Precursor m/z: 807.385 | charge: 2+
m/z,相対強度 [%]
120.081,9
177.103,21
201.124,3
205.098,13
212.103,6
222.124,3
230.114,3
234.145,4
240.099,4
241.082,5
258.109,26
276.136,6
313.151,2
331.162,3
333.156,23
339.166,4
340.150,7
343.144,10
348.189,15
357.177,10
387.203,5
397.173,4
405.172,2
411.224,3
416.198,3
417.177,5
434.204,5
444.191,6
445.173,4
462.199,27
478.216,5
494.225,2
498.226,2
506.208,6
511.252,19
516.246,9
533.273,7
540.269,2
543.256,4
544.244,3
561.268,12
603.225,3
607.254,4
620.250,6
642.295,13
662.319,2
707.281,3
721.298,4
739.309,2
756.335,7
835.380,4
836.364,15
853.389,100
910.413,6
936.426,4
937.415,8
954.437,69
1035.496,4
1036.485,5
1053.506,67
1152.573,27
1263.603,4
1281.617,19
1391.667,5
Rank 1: GFQEVVTPNMYNSK
Match probability: 99%
Calculated mass: 1612.7555 Da | Explained intensity: 89% | Residues whose order the peaks leave open: G1-F2, S13-K14
What each peak is: {"immonium F": 120.081, "a2": 177.103, "int. VT": 201.124, "b2": 205.098, "int. PN": 212.103, "int. QE-28": 230.114, "y2": 234.145, "int. QE-18": 240.099, "int. QE": 258.109, "int. FQ": 276.136, "int. TPN": 313.151, "y3-17": 331.162, "b3": 333.156, "int. QEV-18": 339.166, "int. PNM": 343.144, "y3": 348.189, "int. QEV": 357.177, "a4": 434.204, "b4-18": 444.191, "b4-17": 445.173, "b4": 462.199, "y4-17": 494.225, "int. PNMY": 506.208, "y4": 511.252, "a5": 533.273, "b5-18": 543.256, "b5-17": 544.244, "b5": 561.268, "int. PNMYN": 620.250, "y5": 642.295, "int. PNMYNS": 707.281, "y6-17": 739.309, "y6": 756.335, "y7-18": 835.380, "y7-17": 836.364, "y7": 853.389, "y8-18": 936.426, "y8-17": 937.415, "y8": 954.437, "y9-18": 1035.496, "y9-17": 1036.485, "y9": 1053.506, "y10": 1152.573, "y11-18": 1263.603, "y11": 1281.617, "y12-18": 1391.667}

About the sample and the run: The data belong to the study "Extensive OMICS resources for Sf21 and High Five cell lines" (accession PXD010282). Species listed for the study: Spodoptera frugiperda and Trichoplusia ni. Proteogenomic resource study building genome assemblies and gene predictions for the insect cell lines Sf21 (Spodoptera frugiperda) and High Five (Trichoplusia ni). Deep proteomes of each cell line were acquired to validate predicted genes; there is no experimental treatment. Experimental condition: strain: High Five; material: cells; extract: tryptic peptides, high pH reversed-phase prefractionated; method: MaxQuant Andromeda peak list, HCD FTMS. The peptides result from digestion with trypsin. The software merged each recognised isotope cluster into one peak at charge 1.